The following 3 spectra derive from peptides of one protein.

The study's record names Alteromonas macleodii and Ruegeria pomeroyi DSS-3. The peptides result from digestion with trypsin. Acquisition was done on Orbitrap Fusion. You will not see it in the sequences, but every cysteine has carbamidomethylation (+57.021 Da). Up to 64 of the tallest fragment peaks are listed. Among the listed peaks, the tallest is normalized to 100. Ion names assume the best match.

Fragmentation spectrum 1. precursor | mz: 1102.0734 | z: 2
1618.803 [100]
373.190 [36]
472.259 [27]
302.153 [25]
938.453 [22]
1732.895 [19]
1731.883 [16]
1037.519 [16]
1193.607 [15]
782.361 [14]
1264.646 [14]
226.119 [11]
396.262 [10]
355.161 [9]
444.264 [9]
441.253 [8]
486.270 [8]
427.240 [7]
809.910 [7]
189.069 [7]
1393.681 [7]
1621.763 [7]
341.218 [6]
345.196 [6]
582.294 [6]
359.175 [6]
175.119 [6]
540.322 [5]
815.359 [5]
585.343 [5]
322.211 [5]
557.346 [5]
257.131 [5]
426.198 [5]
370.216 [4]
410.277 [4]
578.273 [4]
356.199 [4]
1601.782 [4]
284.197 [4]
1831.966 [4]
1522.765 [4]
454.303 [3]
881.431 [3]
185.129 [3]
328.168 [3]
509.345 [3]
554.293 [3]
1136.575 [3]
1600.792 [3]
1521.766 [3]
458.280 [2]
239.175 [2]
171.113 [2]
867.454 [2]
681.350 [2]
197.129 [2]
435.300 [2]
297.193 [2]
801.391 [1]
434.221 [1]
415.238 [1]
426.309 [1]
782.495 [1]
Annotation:
1618.803  y17
373.190  b4
472.259  b5
302.153  b3
938.453  y10
1732.895  y18 iso1
1731.883  y18
1037.519  y11
1193.607  y13
782.361  y8
1264.646  y14
226.119  internal-PQ
355.161  internal-PQE
444.264  a5
809.910  y17^2
189.069  b2
1393.681  y15
345.196  a4
175.119  y1
585.343  b6
557.346  a6
426.198  internal-PQEA
578.273  y6
1601.782  y17-NH3
284.197  internal-LAV
881.431  y9
185.129  internal-LA
1600.792  y17-H2O
171.113  internal-AV
801.391  y17-NH3^2
434.221  y4
415.238  internal-MLAV
Possible identities:
  GMLAVLPQEAGVVGVGFGSAGMR - confident

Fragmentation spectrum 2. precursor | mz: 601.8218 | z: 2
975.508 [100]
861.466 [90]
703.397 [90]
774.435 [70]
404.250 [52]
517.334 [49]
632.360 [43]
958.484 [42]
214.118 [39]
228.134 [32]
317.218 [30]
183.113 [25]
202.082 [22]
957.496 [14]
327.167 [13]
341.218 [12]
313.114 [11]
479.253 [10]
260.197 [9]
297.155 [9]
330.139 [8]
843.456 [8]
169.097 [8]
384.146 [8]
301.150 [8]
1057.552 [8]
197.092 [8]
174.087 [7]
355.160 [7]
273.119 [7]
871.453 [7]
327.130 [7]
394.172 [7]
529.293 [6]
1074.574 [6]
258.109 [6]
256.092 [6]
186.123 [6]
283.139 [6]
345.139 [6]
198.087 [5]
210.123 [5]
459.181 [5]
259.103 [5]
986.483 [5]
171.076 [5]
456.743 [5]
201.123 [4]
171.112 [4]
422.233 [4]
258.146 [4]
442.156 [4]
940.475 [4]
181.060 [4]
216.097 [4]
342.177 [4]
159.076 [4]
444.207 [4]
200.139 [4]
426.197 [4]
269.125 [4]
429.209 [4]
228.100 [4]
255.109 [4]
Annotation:
975.508  y10
861.466  y9
703.397  y7
774.435  y8
404.250  y4
517.334  y5
632.360  y6
958.484  y10-NH3
214.118  internal-VN
228.134  b3
317.218  y3
183.113  internal-LS-H2O
202.082  internal-NS
957.496  y10-H2O
479.253  y10-H2O^2
260.197  y2
843.456  y9-H2O
301.150  internal-VNS
1057.552  y11-NH3
174.087  internal-NS-CO
273.119  internal-NSA
1074.574  y11
258.109  internal-AAD
186.123  internal-VN-CO
283.139  internal-VNS-H2O
345.139  internal-SAAD
210.123  b3-H2O
201.123  internal-LS
171.112  internal-AV
422.233  y9-H2O^2
258.146  internal-LSG
342.177  b4
159.076  internal-SA
200.139  a3
429.209  b5
255.109  internal-NSA-H2O
Possible identities:
  GAVNSAADLSGLK - confident

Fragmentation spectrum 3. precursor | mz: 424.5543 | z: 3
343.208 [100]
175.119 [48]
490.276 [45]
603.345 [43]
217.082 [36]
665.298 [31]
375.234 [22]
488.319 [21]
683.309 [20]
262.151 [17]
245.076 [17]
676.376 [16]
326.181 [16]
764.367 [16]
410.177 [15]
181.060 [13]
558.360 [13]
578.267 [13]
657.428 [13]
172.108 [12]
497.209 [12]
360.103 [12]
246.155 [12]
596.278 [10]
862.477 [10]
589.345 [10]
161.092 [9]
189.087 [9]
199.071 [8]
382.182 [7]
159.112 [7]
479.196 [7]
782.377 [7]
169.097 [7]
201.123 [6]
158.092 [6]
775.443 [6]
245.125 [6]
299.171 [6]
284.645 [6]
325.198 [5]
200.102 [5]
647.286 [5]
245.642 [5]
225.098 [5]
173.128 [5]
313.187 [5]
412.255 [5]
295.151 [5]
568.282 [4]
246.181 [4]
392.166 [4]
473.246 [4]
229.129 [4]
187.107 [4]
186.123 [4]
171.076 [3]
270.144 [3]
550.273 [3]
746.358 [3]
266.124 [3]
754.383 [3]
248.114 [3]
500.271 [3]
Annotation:
343.208  y3
175.119  y1
490.276  y4
665.298  b8-H2O
683.309  b8
676.376  y6
326.181  y3-NH3
764.367  b9-H2O
410.177  b5
578.267  b7-H2O
172.108  y3^2
497.209  b6
246.155  y2
596.278  b7
862.477  y8
589.345  y5
382.182  a5
159.112  internal-SV-CO
479.196  b6-H2O
782.377  b9
169.097  internal-PA
158.092  y1-NH3
775.443  y7
325.198  y3-H2O
245.642  y4^2
225.098  internal-HS
568.282  a7
392.166  b5-H2O
473.246  y4-NH3
229.129  y2-NH3
187.107  internal-SV
266.124  internal-GAH
754.383  a9
500.271  y9^2
Possible identities:
  SGGAHSVSVFPAR - confident

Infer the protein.
Solute-binding protein SPO1773 (dctP, Q5LSJ5, Ruegeria pomeroyi).

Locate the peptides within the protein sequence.
SGGAHSVSVFPAR (56-68), GMLAVLPQEAGVVGVGFGSAGMR (128-150), GAVNSAADLSGLK (156-168).

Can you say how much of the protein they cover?
Covered: 49 of 327 residues = 15%.